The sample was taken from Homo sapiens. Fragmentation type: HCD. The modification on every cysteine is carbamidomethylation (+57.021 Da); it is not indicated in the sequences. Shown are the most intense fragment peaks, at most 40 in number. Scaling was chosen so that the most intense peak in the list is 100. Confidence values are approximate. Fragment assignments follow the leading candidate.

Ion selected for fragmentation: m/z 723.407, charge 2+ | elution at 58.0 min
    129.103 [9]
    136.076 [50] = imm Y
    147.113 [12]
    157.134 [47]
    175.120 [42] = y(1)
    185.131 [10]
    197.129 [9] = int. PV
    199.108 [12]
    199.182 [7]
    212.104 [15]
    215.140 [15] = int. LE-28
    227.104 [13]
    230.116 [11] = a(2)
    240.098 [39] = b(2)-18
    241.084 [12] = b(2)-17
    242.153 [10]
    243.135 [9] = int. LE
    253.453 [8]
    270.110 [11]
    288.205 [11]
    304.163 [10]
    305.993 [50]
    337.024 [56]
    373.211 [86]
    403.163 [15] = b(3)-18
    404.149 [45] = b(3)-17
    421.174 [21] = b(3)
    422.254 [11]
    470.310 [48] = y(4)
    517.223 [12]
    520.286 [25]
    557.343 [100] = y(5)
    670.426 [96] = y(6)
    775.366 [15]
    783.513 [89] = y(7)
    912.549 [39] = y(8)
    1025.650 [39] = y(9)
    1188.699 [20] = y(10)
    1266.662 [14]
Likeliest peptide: QEYLELLSPVVR (prob. 99%)
Modified residues: none; Formula: C66H108N16O20; Calculated monoisotopic mass: 1444.7926 Da; Explained intensity: 61%; Source protein: Malonate--CoA ligase ACSF3, mitochondrial (ACSF3, Q4G176); Observed mass: 1444.799 Da; Order taken from the database: Q1-E2, P9-V11